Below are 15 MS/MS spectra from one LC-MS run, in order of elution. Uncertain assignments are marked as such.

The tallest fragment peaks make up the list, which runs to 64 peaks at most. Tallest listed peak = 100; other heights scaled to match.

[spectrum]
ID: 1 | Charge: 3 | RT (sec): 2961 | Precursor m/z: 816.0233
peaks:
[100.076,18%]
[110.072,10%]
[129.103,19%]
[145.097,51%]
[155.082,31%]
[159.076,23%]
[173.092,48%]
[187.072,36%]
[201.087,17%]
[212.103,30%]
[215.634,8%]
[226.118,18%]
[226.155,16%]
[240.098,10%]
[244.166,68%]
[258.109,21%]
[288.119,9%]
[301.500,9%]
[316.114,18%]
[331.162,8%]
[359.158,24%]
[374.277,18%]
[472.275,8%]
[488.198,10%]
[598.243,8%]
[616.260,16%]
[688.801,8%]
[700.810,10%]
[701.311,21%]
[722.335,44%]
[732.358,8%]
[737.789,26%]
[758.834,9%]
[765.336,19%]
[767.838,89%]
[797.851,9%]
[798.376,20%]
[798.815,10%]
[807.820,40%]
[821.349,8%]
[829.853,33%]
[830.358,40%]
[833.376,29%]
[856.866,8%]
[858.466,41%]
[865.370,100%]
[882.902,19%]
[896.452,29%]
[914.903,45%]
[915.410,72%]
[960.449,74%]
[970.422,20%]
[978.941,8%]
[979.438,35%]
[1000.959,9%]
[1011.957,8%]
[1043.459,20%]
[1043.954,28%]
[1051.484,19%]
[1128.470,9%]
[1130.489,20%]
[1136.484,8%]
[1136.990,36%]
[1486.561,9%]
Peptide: ATGEEQVAEESESHPSEGM[Oxidation]AQPK isolated at M+2, 90%
Modified residues: oxidation on M19
Chemical formula: C98H154N28O43S
Matched intensity: 73%
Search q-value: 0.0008
Annotated peaks:
865.370,y16(2+)
960.449,y9
915.410,b9
244.166,y2
145.097,a2
173.092,b2
914.903,y17(2+)
830.358,y15(2+) M+1
187.072,int(GE)
1136.990,y21(2+) M+1
979.438,y18(2+) M+1
829.853,y15(2+)
155.082,b2-18
212.103,b3-18
833.376,y16-64(2+)
896.452,y9-64
1043.954,y19(2+) M+1
359.158,b4
159.076,int(TG)
701.311,y13(2+) M+1
258.109,int(EQ)
970.422,y18-17(2+)
1043.459,y19(2+)
882.902,y17-64(2+)
129.103,y1-18
765.336,y14(2+)
226.118,int(QP)
316.114,int(GEE)
201.087,int(AE)
226.155,y2-18
616.260,b6
240.098,int(EQ-18)
488.198,b5
700.810,y13(2+)
110.072,imm H
797.851,y15-64(2+)
288.119,int(TGE)
978.941,y18(2+)
331.162,a4
1136.484,y21(2+)
821.349,y15-17(2+)
598.243,b6-18
856.866,y16-17(2+)

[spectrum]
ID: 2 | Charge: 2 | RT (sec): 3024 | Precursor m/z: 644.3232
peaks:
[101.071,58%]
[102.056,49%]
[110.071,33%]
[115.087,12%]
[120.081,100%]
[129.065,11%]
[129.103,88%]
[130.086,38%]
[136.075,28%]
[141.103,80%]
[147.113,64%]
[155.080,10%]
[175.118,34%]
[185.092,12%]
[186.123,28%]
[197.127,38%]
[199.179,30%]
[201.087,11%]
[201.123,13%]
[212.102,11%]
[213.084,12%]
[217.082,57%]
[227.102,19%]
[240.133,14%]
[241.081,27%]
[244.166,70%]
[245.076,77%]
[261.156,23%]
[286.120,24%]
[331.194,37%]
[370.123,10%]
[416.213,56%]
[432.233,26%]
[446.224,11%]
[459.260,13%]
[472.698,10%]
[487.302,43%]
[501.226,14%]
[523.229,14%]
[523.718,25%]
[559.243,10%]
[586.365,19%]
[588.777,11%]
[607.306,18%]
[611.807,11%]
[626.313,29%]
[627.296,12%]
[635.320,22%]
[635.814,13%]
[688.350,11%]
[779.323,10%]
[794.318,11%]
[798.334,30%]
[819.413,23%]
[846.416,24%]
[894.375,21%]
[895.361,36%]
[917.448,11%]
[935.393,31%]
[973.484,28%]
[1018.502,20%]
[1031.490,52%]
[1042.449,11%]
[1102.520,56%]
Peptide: K[Carbamidomethyl]AEDVLEDSPK, 80%; [Carbamidomethyl]-KAEDVLEDSPK, 10%
The site of the modification is ambiguous.
Annotated peaks for the leading candidate:
129.103,y1-18
244.166,y2
147.113,y1
1102.520,y10
1031.490,y9
102.056,imm E
130.086,y1-17
331.194,y3
635.320,parent-18(2+)
501.226,b4
240.133,b2-17
635.814,parent-17(2+)
446.224,y4
688.350,y6

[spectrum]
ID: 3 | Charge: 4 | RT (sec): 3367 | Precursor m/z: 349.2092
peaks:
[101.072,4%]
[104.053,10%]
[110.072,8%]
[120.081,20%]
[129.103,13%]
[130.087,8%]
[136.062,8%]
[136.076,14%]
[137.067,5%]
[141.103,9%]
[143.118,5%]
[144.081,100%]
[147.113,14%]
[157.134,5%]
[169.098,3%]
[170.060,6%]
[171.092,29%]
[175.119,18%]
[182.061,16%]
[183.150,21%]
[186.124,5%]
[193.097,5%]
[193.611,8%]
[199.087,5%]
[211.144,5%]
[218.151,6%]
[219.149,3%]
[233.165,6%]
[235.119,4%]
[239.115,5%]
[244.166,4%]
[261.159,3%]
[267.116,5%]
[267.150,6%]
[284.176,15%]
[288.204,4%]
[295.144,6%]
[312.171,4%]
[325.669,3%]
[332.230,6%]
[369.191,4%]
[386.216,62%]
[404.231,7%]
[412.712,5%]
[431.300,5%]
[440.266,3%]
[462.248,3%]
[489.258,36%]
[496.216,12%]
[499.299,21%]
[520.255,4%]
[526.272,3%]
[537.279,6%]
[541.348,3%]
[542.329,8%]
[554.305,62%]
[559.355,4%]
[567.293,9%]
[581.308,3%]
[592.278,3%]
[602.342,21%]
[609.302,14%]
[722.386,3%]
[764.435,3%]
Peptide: LTHEQLLQVK[Carbamidomethyl]K, 40%
Annotated peaks:
147.113,y1
609.302,b5
129.103,y1-18
130.087,y1-17
542.329,y4-17
110.072,imm H
332.230,y2
431.300,y3
559.355,y4
101.072,imm Q
722.386,b6
592.278,b5-17
541.348,y4-18
581.308,a5

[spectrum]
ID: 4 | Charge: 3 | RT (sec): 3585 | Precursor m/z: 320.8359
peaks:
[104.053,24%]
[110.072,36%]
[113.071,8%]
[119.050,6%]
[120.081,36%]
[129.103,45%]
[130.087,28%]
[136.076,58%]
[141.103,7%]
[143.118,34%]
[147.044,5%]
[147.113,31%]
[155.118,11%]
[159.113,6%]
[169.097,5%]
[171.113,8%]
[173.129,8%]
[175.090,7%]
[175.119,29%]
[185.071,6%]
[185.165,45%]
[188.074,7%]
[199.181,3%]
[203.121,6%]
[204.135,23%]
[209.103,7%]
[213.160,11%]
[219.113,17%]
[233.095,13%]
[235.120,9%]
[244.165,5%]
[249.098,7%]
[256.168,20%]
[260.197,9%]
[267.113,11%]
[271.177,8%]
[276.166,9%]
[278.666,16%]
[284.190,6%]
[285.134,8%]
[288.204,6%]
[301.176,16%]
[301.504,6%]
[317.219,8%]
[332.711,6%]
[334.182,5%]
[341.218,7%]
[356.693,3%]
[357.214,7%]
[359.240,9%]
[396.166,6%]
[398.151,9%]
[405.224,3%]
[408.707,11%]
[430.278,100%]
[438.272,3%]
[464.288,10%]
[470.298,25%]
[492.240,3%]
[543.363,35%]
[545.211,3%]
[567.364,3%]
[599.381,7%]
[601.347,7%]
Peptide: VMEH[Carbamidomethyl]FIK, 30%
Annotated peaks:
129.103,y1-18
120.081,imm F
110.072,imm H
147.113,y1
130.087,y1-17
104.053,imm M
204.135,y3(2+)
301.176,y4(2+)
260.197,y2
601.347,y4
203.121,a2
356.693,y5-18(2+)

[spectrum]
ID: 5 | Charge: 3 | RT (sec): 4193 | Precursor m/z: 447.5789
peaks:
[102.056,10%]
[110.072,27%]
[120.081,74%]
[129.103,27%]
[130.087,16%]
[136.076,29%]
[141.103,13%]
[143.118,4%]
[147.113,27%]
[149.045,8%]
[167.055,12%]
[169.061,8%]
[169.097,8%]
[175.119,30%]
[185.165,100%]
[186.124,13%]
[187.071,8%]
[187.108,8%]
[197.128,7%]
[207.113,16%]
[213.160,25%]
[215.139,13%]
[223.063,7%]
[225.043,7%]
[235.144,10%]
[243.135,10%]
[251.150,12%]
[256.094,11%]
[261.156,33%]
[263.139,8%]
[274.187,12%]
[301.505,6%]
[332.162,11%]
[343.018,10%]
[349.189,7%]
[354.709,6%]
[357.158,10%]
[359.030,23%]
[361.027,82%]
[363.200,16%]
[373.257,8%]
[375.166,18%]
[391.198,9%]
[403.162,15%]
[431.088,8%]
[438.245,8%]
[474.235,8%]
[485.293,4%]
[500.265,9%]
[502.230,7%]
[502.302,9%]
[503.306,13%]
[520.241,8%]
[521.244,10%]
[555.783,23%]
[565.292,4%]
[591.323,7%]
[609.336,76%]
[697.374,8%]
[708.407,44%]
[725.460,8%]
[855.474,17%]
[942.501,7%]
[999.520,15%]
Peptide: VIEGSFVYK[Carbamidomethyl]GGK, 75%
Annotated peaks:
185.165,a2
609.336,y5
120.081,imm F
708.407,y6
261.156,y3
136.076,imm Y
147.113,y1
129.103,y1-18
213.160,b2
555.783,y10-18(2+)
855.474,y7
130.087,y1-17
999.520,y9
186.124,y2-18
215.139,int(IE-28)
235.144,int(VY-28)
243.135,int(IE)
102.056,imm E
391.198,int(GSFV)
500.265,y9(2+)
263.139,int(VY)
169.061,int(EG-18)
187.108,y2-17
187.071,int(EG)
942.501,y8
349.189,int(YK[Carbamidomethyl])
354.709,y6(2+)

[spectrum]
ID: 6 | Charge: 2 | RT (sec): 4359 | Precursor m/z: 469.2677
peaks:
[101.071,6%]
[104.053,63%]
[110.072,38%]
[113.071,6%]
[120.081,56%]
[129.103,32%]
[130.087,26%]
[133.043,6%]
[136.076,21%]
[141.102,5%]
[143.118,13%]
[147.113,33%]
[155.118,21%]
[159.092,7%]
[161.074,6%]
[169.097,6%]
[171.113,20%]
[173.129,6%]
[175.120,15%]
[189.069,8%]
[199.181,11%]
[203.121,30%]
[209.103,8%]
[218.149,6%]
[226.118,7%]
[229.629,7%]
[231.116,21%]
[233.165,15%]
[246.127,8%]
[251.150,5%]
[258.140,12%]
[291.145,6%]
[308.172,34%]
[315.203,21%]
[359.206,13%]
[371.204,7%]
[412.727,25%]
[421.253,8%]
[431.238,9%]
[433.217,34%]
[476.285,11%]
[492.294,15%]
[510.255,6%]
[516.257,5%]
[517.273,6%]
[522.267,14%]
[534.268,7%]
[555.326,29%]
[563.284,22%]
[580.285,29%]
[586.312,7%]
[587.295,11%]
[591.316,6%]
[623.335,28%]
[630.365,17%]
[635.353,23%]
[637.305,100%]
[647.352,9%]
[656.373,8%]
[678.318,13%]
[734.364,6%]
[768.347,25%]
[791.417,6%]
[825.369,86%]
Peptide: LH[Carbamidomethyl]LAMPAK, 75%
Annotated peaks:
104.053,imm M
110.072,imm H
308.172,b2
147.113,y1
129.103,y1-18
623.335,b5
130.087,y1-17
412.727,y7(2+)
315.203,y3
630.365,y6
492.294,b4
421.253,b3
218.149,y2
791.417,b7

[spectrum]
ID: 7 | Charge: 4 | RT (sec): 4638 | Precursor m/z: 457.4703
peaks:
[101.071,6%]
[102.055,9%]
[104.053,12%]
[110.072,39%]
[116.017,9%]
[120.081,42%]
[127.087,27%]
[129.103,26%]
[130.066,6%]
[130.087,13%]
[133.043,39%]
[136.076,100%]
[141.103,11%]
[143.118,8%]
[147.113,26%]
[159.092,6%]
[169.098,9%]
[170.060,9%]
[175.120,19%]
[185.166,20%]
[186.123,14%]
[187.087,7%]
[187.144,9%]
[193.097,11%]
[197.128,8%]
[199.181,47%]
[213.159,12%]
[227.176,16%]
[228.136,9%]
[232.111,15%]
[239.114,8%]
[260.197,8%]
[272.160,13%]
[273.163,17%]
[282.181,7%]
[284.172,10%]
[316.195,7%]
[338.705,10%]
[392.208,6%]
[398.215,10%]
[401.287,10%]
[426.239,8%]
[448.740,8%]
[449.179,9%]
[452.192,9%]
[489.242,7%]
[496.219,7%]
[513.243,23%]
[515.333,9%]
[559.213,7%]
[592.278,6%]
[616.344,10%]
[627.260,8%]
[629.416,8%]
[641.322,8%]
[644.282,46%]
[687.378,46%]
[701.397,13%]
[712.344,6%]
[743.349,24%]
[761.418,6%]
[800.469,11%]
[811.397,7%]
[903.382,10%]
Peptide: LLK[Carbamidomethyl]EYGYC[Carbamidomethyl]VMDNHK, 65%; LLKE[Carbamidomethyl]YGYC[Carbamidomethyl]VMDNHK, 5%
The site of the modification is ambiguous.
Annotated peaks for the leading candidate:
136.076,imm Y
199.181,a2
644.282,y5
133.043,imm C(cam)
110.072,imm H
129.103,y1-18
147.113,y1
743.349,y6
513.243,y4
227.176,b2
130.087,y1-17
104.053,imm M
903.382,y7
284.172,y2
398.215,y3
452.192,y7(2+)
102.055,imm E
627.260,y5-17
496.219,y4-17
761.418,b6

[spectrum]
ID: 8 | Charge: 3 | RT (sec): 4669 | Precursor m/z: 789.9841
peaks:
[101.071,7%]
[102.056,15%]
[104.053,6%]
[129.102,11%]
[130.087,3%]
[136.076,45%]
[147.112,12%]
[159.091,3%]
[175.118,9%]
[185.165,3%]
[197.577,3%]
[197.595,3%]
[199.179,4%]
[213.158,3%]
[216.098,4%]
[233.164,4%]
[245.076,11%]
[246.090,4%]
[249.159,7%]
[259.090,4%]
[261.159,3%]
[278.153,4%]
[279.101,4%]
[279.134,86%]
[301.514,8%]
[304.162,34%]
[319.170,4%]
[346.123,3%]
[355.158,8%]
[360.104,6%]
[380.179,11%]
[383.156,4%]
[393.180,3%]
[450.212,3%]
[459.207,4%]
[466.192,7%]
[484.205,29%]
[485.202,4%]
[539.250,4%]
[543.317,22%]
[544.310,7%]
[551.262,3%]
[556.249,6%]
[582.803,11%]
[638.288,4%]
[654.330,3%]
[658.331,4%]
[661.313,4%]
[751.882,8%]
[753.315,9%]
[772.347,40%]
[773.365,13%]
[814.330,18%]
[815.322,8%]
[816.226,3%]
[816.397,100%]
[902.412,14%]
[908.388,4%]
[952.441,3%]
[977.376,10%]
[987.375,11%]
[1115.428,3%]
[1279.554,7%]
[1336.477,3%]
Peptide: MNEELESQYQ[Deamidated]QSM[Oxidation]DSTMSGR, 40%; MNEELESQ[Deamidated]YQQSM[Oxidation]DSTMSGR, 35%; MNEELESQYQQ[Deamidated]SM[Oxidation]DSTMSGR, 5%
Annotated peaks for the leading candidate:
136.076,imm Y
102.056,imm E
987.375,y9
175.118,y1
753.315,y7
815.322,b7-18
101.071,imm Q
104.053,imm M
246.090,b2
638.288,y6
319.170,y3
450.212,y4
551.262,y5
1115.428,y10

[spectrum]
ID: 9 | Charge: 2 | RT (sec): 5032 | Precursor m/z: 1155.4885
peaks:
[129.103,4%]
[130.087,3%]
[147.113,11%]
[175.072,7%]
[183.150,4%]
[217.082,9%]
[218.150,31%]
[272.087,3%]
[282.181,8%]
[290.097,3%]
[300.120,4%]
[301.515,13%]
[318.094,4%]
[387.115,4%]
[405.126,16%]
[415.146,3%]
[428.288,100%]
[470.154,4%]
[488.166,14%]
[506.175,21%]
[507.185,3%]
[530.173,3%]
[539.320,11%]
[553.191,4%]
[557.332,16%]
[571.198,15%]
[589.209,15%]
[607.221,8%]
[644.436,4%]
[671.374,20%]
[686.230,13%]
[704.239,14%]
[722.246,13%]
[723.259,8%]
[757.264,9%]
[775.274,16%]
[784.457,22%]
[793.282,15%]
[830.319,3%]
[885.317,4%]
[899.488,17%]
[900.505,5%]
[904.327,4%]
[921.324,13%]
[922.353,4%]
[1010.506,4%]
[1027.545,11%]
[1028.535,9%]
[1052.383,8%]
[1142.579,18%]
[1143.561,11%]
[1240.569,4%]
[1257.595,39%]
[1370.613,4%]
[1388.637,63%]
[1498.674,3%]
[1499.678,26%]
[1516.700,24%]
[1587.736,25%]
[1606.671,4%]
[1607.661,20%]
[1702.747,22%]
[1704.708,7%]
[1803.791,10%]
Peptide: SSDDTTDAQMDDQDLNEPIAK isolated at M+1, 95%
Modified residues: none
Chemical formula: C91H145N25O43S
Matched intensity: 80%
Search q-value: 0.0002
Annotated peaks:
428.288,y4
1388.637,y12
1257.595,y11
218.150,y2
1499.678,y13-17
1587.736,y14
1516.700,y13
784.457,y7
1702.747,y15
506.175,b5
671.374,y6
1142.579,y10
899.488,y8
557.332,y5
775.274,b8-18
405.126,b4
589.209,b6-18
793.282,b8
488.166,b5-18
704.239,b7-18
722.246,b7
539.320,y5-18
147.113,y1
1027.545,y9
1803.791,y16
217.082,int(DT)
607.221,b6
1052.383,b10
282.181,int(PIA)
175.072,b2
318.094,int(SDD)
1370.613,y12-18
904.327,b9-17
1010.506,y9-17
129.103,y1-18
387.115,b4-18
1240.569,y11-17
272.087,b3-18
1498.674,y13-18
290.097,b3
130.087,y1-17

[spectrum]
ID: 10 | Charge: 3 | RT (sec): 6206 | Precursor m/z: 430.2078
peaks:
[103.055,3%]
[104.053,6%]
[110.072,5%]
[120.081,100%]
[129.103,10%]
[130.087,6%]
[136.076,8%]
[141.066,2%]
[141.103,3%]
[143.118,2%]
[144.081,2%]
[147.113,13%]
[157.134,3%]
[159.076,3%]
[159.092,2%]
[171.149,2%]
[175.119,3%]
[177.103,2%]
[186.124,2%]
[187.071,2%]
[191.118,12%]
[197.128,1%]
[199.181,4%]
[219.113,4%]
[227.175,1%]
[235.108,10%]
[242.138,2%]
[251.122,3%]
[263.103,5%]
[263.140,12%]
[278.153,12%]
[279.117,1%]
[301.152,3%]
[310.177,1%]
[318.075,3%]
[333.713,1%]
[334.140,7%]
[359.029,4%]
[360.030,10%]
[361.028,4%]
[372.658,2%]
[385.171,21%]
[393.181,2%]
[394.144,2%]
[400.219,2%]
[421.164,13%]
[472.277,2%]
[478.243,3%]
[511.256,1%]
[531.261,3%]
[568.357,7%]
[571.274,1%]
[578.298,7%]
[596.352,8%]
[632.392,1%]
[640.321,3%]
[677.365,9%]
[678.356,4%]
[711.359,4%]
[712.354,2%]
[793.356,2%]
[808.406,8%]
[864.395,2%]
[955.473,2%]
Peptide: FADFMVK[Carbamidomethyl]DMK, 75%
Annotated peaks:
120.081,imm F
147.113,y1
191.118,a2
278.153,y2
129.103,y1-18
235.108,int(DF-28)
677.365,y5
808.406,y6
334.140,b3
578.298,y4
130.087,y1-17
104.053,imm M
263.103,int(DF)
219.113,b2
159.076,int(AD-28)
531.261,int(MVK[Carbamidomethyl]D)
301.152,int(K[Carbamidomethyl]D)
478.243,y7(2+)
251.122,int(FM-28)
394.144,int(DFM)
187.071,int(AD)
393.181,y3
400.219,int(VK[Carbamidomethyl]D)
955.473,y7
571.274,y9(2+)
279.117,int(FM)

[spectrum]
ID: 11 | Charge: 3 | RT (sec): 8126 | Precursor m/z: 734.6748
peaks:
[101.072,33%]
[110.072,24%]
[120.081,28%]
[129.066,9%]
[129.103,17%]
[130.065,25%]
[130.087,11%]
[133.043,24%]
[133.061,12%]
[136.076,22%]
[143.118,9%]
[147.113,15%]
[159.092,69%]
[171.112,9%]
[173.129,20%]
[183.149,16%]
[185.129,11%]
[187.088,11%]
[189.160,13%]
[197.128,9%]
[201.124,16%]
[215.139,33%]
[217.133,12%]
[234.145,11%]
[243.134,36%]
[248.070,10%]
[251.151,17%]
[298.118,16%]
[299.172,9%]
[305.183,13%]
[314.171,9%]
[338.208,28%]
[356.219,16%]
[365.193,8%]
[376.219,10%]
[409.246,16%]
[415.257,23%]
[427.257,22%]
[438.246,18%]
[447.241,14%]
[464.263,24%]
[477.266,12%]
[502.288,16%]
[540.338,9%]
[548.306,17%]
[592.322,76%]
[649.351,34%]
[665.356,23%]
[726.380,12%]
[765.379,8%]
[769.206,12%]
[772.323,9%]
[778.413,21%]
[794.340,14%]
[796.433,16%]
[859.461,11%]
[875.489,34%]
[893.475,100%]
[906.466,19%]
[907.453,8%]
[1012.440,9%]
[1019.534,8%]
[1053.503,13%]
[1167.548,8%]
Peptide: ELLALSC[Carbamidomethyl]SC[Carbamidomethyl]NC[Carbamidomethyl]PFTATAASK isolated at M+1, 99%
Modified residues: carbamidomethylation on C7, carbamidomethylation on C9 and carbamidomethylation on C11
Chemical formula: C91H149N25O32S3
Matched intensity: 41%
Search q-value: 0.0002
Annotated peaks:
893.475,y9
243.134,b2
649.351,y7
215.139,a2
120.081,imm F
338.208,b3-18
133.043,imm C(cam)
427.257,b4
778.413,y8-18
548.306,y6
129.103,y1-18
409.246,b4-18
356.219,b3
147.113,y1
447.241,y9(2+)
305.183,y3
1053.503,y10
477.266,y5
234.145,y2
130.087,y1-17
376.219,y4
540.338,b5
1167.548,y11

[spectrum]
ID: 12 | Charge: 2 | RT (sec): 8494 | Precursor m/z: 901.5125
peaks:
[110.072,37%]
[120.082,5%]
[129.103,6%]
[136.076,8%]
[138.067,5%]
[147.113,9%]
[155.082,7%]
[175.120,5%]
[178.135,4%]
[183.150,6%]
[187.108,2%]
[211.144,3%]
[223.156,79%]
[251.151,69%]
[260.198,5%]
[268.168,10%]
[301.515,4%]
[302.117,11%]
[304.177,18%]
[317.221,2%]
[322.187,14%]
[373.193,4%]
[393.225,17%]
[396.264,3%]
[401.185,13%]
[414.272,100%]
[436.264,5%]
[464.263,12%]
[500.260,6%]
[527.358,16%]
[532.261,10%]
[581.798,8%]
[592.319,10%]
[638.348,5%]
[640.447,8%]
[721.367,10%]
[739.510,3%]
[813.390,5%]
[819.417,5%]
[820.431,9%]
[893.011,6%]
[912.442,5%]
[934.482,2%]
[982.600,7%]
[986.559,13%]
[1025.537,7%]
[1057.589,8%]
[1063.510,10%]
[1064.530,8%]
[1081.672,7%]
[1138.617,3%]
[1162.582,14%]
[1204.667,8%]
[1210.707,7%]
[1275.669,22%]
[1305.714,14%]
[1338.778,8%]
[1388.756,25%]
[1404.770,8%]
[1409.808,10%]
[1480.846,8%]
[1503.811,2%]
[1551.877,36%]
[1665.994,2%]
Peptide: HIAAAQEVNEVLLPGLK, 99%
Modified residues: none
Chemical formula: C81H136N22O24
Matched intensity: 80%
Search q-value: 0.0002
Annotated peaks:
414.272,y4
223.156,a2
251.151,b2
110.072,imm H
1551.877,y15
1388.756,b13
1275.669,b12
304.177,b3-18
393.225,b4
527.358,y5
322.187,b3
1162.582,b11
464.263,b5
1063.510,b10
721.367,b7
1409.808,y13
532.261,b10(2+)
592.319,b6
268.168,int(LPG)
147.113,y1
820.431,b8
640.447,y6
1480.846,y14
581.798,b11(2+)
1338.778,y12
155.082,int(PG)
982.600,y9
1081.672,y10
1210.707,y11
893.011,parent-17(2+)
129.103,y1-18
183.150,int(LP-28)
260.198,y2
638.348,b12(2+)
396.264,y4-18
211.144,int(LP)
739.510,y7
934.482,b9
317.221,y3

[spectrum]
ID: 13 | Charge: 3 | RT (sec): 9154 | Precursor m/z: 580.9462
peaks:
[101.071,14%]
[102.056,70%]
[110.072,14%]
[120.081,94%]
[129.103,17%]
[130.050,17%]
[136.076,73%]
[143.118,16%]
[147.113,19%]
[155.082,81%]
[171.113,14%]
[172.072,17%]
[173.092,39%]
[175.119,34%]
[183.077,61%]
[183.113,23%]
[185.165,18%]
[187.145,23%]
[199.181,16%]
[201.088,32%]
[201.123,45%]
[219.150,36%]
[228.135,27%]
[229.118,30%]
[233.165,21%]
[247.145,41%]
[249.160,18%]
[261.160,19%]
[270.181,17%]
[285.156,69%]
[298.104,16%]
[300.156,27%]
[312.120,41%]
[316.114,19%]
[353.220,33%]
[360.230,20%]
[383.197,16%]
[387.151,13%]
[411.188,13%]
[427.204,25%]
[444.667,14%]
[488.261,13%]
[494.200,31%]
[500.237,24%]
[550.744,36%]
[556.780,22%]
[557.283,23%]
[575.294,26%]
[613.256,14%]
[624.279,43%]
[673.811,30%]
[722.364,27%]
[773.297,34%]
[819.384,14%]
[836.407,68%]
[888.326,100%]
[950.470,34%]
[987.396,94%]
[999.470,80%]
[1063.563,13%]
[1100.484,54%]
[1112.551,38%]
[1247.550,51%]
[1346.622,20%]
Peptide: EAEADILYNFSH[Carbamidomethyl]FK, 70%
Annotated peaks:
120.081,imm F
999.470,y7
136.076,imm Y
102.056,a1
836.407,y6
183.077,b2-18
312.120,b3-18
173.092,a2
1112.551,y8
201.088,b2
722.364,y5
300.156,int(ADI)
575.294,y4
500.237,y7(2+)
557.283,y4-18
556.780,y8(2+)
147.113,y1
316.114,int(EAD)
129.103,y1-18
298.104,int(EAD-18)
819.384,y6-17
110.072,imm H
387.151,int(AEAD)
488.261,y3

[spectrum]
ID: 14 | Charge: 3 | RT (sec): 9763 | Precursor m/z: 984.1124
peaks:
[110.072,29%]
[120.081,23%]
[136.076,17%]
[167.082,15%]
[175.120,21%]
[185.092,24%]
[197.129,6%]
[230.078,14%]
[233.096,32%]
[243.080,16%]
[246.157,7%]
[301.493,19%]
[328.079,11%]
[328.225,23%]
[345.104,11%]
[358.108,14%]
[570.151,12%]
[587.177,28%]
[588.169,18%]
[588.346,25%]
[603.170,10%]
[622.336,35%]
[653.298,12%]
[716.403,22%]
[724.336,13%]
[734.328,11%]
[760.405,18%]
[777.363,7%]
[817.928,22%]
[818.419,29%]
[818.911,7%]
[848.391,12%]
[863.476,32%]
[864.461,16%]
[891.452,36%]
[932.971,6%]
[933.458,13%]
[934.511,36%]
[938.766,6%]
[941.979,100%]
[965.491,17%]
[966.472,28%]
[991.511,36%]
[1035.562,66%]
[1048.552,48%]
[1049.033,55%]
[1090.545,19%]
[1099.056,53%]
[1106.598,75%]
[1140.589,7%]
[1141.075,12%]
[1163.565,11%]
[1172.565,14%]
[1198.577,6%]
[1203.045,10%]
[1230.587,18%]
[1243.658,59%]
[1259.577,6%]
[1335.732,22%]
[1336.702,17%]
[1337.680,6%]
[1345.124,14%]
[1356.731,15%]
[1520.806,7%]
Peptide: EMDNDM[Oxidation]TNVTFDYLHATAFQGTALAR isolated at M+2, 95%
Modified residues: oxidation on M6
Chemical formula: C126H190N34O44S2
Matched intensity: 65%
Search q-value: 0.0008
Annotated peaks:
941.979,y17(2+)
1106.598,y11
1035.562,y10
1243.658,y12
1099.056,y20(2+)
891.452,y16(2+)
934.511,y9
991.511,y18(2+)
622.336,y12(2+)
863.476,y8
233.096,a2
110.072,imm H
587.177,b5-18
588.346,y6
120.081,imm F
716.403,y7
817.928,y15(2+)
175.120,y1
1090.545,y20-17(2+)
760.405,y14(2+)
588.169,b5-17
136.076,imm Y
243.080,b2-18
1356.731,y13
230.078,int(DN)
358.108,b3-18
1172.565,y21(2+)
933.458,y17-17(2+)
345.104,int(DND)
1163.565,y21-18(2+)
246.157,y2
932.971,y17-18(2+)

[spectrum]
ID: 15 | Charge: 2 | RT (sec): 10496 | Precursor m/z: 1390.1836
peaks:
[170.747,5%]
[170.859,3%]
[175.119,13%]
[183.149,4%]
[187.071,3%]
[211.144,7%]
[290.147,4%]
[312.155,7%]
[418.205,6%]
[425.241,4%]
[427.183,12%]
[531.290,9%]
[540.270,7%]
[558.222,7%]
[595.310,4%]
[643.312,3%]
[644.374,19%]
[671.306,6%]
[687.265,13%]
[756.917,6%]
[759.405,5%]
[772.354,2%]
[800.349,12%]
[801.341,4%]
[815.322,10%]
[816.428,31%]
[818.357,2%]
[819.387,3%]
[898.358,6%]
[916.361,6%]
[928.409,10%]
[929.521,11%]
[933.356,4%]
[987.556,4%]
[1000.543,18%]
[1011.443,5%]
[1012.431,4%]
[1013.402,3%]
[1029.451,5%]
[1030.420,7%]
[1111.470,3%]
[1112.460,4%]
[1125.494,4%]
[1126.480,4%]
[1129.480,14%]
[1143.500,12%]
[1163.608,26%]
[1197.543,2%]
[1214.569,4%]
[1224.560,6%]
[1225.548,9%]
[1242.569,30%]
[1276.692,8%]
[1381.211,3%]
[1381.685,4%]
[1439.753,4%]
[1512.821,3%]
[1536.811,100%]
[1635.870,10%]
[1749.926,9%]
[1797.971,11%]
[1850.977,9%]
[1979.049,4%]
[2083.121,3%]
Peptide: IPVDDMEQTNVPYIYAIGDILQDR isolated at M+1, 99%
Modified residues: none
Chemical formula: C123H192N30O41S
Matched intensity: 77%
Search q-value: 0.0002
Annotated peaks:
1536.811,y13
816.428,y7
1242.569,b11
1163.608,y10
644.374,y5
1000.543,y9
175.119,y1
687.265,int(PVDDME)
1143.500,b10
800.349,b7
427.183,int(PVDD)
928.409,b8
1635.870,y14
531.290,y4
1749.926,y15
1850.977,y16
1225.548,b11-17
1276.692,y11
540.270,b5
312.155,int(PVD)
558.222,int(PVDDM)
211.144,b2
418.205,y3
671.306,b6
1224.560,b11-18
1029.451,b9
1011.443,b9-18
759.405,y6
1126.480,b10-17
425.241,b4
290.147,y2
1012.431,b9-17
1125.494,b10-18
183.149,a2
1214.569,a11
1439.753,y12
643.312,a6
772.354,a7

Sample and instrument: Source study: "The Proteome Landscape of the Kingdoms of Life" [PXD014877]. The sample: organism: Gallus gallus; fraction: high-pH fraction 7. The proteins had been digested by trypsin. Spectra were recorded on Q Exactive using HCD fragmentation.